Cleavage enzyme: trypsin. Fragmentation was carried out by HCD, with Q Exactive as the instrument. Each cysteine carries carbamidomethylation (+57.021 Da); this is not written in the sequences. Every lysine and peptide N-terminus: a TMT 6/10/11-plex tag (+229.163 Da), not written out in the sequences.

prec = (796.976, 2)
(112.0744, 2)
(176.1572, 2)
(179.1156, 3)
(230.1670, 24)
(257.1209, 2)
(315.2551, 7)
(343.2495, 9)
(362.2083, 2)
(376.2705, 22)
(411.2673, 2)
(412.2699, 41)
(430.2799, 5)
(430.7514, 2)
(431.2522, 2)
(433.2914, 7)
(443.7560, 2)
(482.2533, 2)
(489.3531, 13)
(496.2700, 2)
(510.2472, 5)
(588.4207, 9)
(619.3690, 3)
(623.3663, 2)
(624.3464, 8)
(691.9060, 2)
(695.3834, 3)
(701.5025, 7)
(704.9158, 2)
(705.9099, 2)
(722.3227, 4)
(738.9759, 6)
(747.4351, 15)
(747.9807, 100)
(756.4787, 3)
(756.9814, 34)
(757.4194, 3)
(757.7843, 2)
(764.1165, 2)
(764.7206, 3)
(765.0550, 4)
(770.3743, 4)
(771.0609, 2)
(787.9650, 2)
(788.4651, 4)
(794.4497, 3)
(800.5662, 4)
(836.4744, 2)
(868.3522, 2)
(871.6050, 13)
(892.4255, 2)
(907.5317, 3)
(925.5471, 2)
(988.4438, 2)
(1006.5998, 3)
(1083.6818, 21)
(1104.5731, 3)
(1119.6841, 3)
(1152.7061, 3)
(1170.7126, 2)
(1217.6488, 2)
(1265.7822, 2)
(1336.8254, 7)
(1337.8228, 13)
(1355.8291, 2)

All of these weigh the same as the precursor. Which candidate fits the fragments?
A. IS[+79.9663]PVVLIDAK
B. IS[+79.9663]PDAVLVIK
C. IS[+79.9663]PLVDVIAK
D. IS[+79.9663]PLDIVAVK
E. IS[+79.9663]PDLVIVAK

Answer B: IS[+79.9663]PDAVLVIK. Matching the b and y ions to the spectrum gives 4 for A, 12 for B, 4 for C, 4 for D and 6 for E.

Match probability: 0.99
Ions assigned:
| m/z | ion |
|---|---|
| 230.17 | tag ion |
| 315.26 | a1 |
| 343.25 | b1 |
| 376.27 | y1 |
| 412.27 | b2-98 |
| 482.25 | a2 |
| 489.35 | y2 |
| 496.27 | internal-PDAVL |
| 510.25 | b2 |
| 588.42 | y3 |
| 624.35 | b4-98 |
| 695.38 | b5-98 |
| 701.50 | y4 |
| 722.32 | b4 |
| 747.98 | precursor-98(2+) |
| 787.97 | precursor-18(2+) |
| 794.45 | b6-98 |
| 800.57 | y5 |
| 871.61 | y6 |
| 892.43 | b6 |
| 907.53 | b7-98 |
| 1006.60 | b8-98 |
| 1083.68 | y8 |
| 1104.57 | b8 |
| 1119.68 | b9-98 |
| 1152.71 | y9-98 |
| 1217.65 | b9 |